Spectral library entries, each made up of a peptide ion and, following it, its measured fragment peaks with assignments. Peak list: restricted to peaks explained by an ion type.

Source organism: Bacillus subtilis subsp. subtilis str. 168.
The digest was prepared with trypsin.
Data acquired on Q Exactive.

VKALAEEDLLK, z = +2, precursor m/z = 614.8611
129.102;1000 <y1-18>, 130.087;52 <y1-17>, 147.113;109 <y1>, 228.170;121 <b2>, 260.196;36 <y2>, 281.196;16 <b3-18>, 299.207;39 <b3>, 373.280;47 <y3>, 817.428;104 <y7>, 930.509;88 <y8>
1001.546;259 <y9>
Reliability: firm, 99%

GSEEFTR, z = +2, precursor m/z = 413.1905
102.055;427 <imm. E>, 117.066;394 <a2>, 120.081;349 <imm. F>, 127.051;323 <b2-18>, 145.061;374 <b2>, 175.119;579 <y1>, 189.087;255 <internal-SE-28>, 217.083;135 <internal-SE>, 256.093;168 <b3-18>, 259.093;81 <internal-EE>
274.106;93 <b3>, 276.166;467 <y2>, 423.235;1000 <y3>, 534.267;191 <y4-18>, 552.279;770 <y4>, 663.310;250 <y5-18>, 681.323;292 <y5>
Reliability: firm, 99%